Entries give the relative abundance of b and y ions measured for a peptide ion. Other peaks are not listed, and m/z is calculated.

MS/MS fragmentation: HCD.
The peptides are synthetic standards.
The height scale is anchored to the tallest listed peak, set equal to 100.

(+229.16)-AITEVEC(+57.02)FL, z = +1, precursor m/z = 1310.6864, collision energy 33
279.17	2	y(2)
301.21	41	b(1)
414.29	43	b(2)
439.20	2	y(3)
515.34	29	b(3)
644.38	100	b(4)
743.45	50	b(5)
872.49	47	b(6)
1032.52	22	b(7)
1179.59	8	b(8)

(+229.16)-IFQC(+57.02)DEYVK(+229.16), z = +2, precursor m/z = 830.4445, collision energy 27
343.25	100	b(1)
376.28	79	y(1)
475.34	26	y(2)
490.32	32	b(2)
618.38	25	b(3)
638.41	25	y(3)
767.45	68	y(4)
778.41	10	b(4)
882.48	14	y(5)
893.44	62	b(5)
1022.48	23	b(6)
1042.51	25	y(6)
1170.57	16	y(7)
1185.54	15	b(7)
1284.61	19	b(8)
1317.63	40	y(8)

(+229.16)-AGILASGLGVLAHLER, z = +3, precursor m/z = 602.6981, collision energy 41
175.12	35	y(1)
277.66	18	y(4)++
301.21	6	b(1)
304.16	12	y(2)
313.17	10	y(5)++
358.23	21	b(2)
369.72	7	y(6)++
417.25	22	y(3)
471.31	100	b(3)
554.30	29	y(4)
584.40	89	b(4)
625.34	49	y(5)
655.43	45	b(5)
738.43	62	y(6)
742.47	19	b(6)
799.49	75	b(7)
837.49	12	y(7)
894.52	52	y(8)
912.57	8	b(8)
969.59	36	b(9)
1007.60	5	y(9)
1064.62	9	y(10)
1151.65	8	y(11)

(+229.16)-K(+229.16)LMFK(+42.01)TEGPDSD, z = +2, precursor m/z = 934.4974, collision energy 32
221.08	6	y(2)
336.10	8	y(3)
433.16	93	y(4)
490.18	100	y(5)
587.43	48	b(1)
619.22	17	y(6)
625.39	27	b(6)++
689.91	42	b(7)++
700.51	26	b(2)
718.42	35	b(8)++
720.27	18	y(7)
824.46	15	b(10)++
831.55	27	b(3)
978.62	28	b(4)
1148.73	35	b(5)
1249.77	14	b(6)
1378.82	14	b(7)
1435.84	6	b(8)

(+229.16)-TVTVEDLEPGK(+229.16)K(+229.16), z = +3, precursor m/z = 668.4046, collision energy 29
331.22	6	b(1)
376.28	9	y(1)
430.29	8	b(2)
444.31	100	y(4)++
508.83	8	y(5)++
531.33	2	b(3)
565.37	97	y(6)++
622.88	9	y(7)++
630.40	5	b(4)
687.41	2	y(8)++
736.94	3	y(9)++
759.45	7	b(5)
787.46	16	y(10)++
814.47	7	b(11)++
837.00	12	y(11)++
874.47	44	b(6)
887.61	15	y(4)
987.56	7	b(7)
1116.60	27	b(8)

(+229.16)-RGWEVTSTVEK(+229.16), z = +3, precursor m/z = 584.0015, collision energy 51
193.64	13	b(1)++
222.15	20	b(2)++
315.19	13	b(3)++
376.28	73	y(1)
379.71	100	b(4)++
386.27	20	b(1)
429.25	15	b(5)++
443.29	11	b(2)
479.77	9	b(6)++
505.32	80	y(2)
604.39	24	y(3)
629.37	15	b(3)
705.43	5	y(4)
758.41	45	b(4)
792.47	9	y(5)
857.48	7	b(5)

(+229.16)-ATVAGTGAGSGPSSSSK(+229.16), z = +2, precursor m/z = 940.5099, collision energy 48
301.21	85	b(1)
376.28	22	y(1)
402.26	100	b(2)
463.31	15	y(2)
501.32	37	b(3)
550.34	9	y(3)
572.36	19	b(4)
629.38	11	b(5)
637.37	7	y(4)
724.40	2	y(5)
730.43	4	b(6)
787.45	5	b(7)
821.46	3	y(6)
858.49	2	b(8)
878.48	3	y(7)
915.51	2	b(9)
1022.53	2	y(9)

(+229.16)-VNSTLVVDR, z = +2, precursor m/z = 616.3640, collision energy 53
175.12	100	y(1)
290.15	8	y(2)
329.24	29	b(1)
389.21	6	y(3)
443.28	22	b(2)
452.25	2	y(8)++
488.28	3	y(4)
530.31	24	b(3)
601.37	4	y(5)
631.36	31	b(4)
744.45	7	b(5)
789.45	1	y(7)

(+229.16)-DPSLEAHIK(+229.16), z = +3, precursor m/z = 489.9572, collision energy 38
313.71	41	y(3)++
345.20	35	b(1)
349.23	11	y(4)++
376.28	94	y(1)
413.75	2	y(5)++
442.25	2	b(2)
470.29	2	y(6)++
489.36	100	y(2)
513.81	1	y(7)++
529.28	28	b(3)
546.80	1	b(8)++
562.34	7	y(8)++
626.42	21	y(3)
642.37	30	b(4)
697.46	9	y(4)
771.41	51	b(5)
826.50	3	y(5)
842.45	41	b(6)
979.50	1	b(7)

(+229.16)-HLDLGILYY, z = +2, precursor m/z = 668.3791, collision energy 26
182.08	6	y(1)
345.14	51	y(2)
354.72	1	b(4)++
367.23	2	b(1)
383.23	36	b(5)++
439.77	100	b(6)++
458.23	6	y(3)
480.31	2	b(2)
496.31	63	b(7)++
577.84	7	b(8)++
595.34	8	b(3)
708.42	7	b(4)
765.45	52	b(5)
878.53	96	b(6)
991.61	90	b(7)
1154.68	6	b(8)

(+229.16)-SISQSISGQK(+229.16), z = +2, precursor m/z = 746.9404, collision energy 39
317.20	100	b(1)
376.28	62	y(1)
430.29	58	b(2)
504.33	17	y(2)
517.32	36	b(3)
561.36	47	y(3)
645.38	36	b(4)
648.39	82	y(4)
732.41	60	b(5)
761.47	25	y(5)
845.49	26	b(6)
848.50	37	y(6)
932.53	16	b(7)
976.56	12	y(7)
989.55	7	b(8)
1063.59	36	y(8)
1117.61	13	b(9)
1176.68	12	y(9)

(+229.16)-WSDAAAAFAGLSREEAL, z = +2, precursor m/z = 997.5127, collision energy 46
132.10	6	y(1)
203.14	5	y(2)
416.25	26	b(1)
503.28	20	b(2)
617.33	9	y(5)
618.31	100	b(3)
689.35	43	b(4)
704.36	6	y(6)
760.38	52	b(5)
817.44	3	y(7)
831.42	47	b(6)
874.46	11	y(8)
902.46	39	b(7)
945.50	5	y(9)
1049.53	7	b(8)
1092.57	3	y(10)
1120.56	3	b(9)
1163.61	3	y(11)
1177.58	5	b(10)
1234.64	3	y(12)
1376.72	13	y(14)
1377.70	6	b(12)